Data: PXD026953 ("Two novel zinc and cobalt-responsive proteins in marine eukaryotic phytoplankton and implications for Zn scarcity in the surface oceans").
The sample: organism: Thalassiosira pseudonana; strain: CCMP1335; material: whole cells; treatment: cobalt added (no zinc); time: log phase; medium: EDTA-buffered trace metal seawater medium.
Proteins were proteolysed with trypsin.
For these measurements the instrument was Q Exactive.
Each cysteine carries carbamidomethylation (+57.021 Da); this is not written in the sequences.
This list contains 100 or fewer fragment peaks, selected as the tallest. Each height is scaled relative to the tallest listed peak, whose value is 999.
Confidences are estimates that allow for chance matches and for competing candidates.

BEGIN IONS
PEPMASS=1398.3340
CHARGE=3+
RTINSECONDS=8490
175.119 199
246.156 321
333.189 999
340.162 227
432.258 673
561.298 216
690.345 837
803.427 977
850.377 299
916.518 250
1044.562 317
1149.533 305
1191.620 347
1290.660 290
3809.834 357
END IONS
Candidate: EVAPNQYEFAPLYGYNTTQVDQNLM(+15.99)VM(+15.99)QIIEEVSAR (probable, 90%)
Molecular formula: C184H282N46O62S2 | Monoisotopic mass: 4191.9769 Da | Precursor error: +0.8 ppm | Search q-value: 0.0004 | Stretches of unproven order: E1-A10, P11-M25
What each peak is:
- y1, 175.119
- y2, 246.156
- y3, 333.189
- internal PNQ, 340.162
- y4, 432.258
- y5, 561.298
- y6, 690.345
- y7, 803.427
- y8, 916.518
- y9, 1044.562
- b10, 1149.533
- y10, 1191.620
- y11, 1290.660